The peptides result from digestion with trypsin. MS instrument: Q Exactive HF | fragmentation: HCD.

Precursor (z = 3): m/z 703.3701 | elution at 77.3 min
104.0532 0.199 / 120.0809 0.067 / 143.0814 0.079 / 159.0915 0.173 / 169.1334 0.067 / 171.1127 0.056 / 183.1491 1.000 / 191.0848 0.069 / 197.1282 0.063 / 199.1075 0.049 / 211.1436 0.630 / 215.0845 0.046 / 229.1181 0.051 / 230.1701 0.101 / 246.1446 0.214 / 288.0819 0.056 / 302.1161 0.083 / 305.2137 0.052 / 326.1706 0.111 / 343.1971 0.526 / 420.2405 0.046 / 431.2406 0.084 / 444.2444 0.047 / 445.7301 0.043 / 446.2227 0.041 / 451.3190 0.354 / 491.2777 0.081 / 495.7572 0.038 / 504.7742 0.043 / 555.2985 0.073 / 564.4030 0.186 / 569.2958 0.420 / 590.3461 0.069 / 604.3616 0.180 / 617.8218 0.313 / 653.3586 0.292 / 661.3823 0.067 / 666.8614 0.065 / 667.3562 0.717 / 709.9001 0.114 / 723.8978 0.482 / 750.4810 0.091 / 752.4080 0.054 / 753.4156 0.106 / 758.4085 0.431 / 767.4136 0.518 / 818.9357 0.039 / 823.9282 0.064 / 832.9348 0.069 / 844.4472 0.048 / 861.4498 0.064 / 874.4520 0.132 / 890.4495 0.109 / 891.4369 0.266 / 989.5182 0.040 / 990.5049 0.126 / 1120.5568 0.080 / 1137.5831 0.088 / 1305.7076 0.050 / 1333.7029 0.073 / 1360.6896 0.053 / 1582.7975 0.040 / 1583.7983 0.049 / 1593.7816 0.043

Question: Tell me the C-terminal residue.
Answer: Residue: asparagine (N).

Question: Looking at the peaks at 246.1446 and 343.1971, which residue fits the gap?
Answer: The residue matching the gap of 97.0525 is proline (P), residue mass 97.0528.

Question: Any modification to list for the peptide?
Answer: Yes - a TMTpro tag on the N-terminus.

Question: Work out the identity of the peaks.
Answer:
m/z 246.14: y2 +LN
m/z 343.20: y3 +P
m/z 444.24: y4 +T
m/z 590.35: b3 +(tmtpro)-GID
m/z 431.24: b5(2+) +RD
m/z 504.77: b6(2+) +F
m/z 1137.58: b7 +E
m/z 569.30: b7(2+)
m/z 617.82: b8(2+) +P
m/z 1333.70: b9 +V
m/z 667.36: b9(2+)
m/z 723.90: b10(2+) +L
m/z 767.41: b11(2+) +S
m/z 832.93: b12(2+) +M
m/z 229.12: y2-NH3
m/z 326.17: y3-NH3
m/z 844.45: b5-NH3
m/z 1120.56: b7-NH3
m/z 758.41: b11-H2O(2+)
m/z 823.93: b12-H2O(2+)
m/z 874.45: b13-H2O(2+)
m/z 1305.71: a9
m/z 169.13: internal PV-CO
m/z 171.11: internal TP-CO
m/z 183.15: internal PL-CO
m/z 197.13: internal PV
m/z 199.11: internal TP
m/z 211.14: internal PL
m/z 104.05: imm(M)
m/z 120.08: imm(F)
m/z 305.21: cleaved tag

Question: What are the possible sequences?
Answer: {"(tmtpro)-GIDRDFEPVLSMTPLN": 0.99}
Likely also present: (tmtpro)-DALGNDVVAAEWLK(tmtpro), charge 3, m/z 703.73; its peaks: y1 451.32, b2 491.28, y2 564.40, b3 604.36, b4 661.38, y3 750.48, b6 890.45, b7 989.52